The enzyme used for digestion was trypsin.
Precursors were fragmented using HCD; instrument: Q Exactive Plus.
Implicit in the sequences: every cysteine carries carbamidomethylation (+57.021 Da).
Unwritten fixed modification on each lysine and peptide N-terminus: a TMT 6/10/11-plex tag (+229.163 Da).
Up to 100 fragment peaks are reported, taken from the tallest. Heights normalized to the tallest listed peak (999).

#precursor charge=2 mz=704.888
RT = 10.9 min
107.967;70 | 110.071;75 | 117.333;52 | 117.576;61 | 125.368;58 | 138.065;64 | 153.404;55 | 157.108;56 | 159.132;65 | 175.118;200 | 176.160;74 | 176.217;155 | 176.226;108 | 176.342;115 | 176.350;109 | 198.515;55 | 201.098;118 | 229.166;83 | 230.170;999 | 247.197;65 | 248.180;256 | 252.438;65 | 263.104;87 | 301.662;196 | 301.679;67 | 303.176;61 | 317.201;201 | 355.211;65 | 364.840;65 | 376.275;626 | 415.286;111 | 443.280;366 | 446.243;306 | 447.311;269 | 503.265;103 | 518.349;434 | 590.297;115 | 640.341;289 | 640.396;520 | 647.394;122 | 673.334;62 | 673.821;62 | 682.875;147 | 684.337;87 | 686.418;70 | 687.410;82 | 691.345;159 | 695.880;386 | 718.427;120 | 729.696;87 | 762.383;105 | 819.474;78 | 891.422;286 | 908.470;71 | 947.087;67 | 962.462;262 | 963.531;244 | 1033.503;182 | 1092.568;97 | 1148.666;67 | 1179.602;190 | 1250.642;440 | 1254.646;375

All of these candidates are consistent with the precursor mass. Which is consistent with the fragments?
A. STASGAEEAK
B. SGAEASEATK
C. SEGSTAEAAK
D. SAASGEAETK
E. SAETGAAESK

Pick C, SEGSTAEAAK. Matched b and y ions by option: 6 for A, 4 for B, 17 for C, 4 for D and 4 for E.

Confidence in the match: 99%
Peaks accounted for: 230.170 (tag ion), 317.201 (b1), 376.275 (y1), 446.243 (b2), 447.311 (y2), 503.265 (b3), 518.349 (y3), 590.297 (b4), 647.394 (y4), 673.334 (b5-18), 691.345 (b5), 695.880 (prec-18^2), 718.427 (y5), 762.383 (b6), 819.474 (y6), 891.422 (b7), 962.462 (b8), 963.531 (y8), 1033.503 (b9), 1092.568 (y9)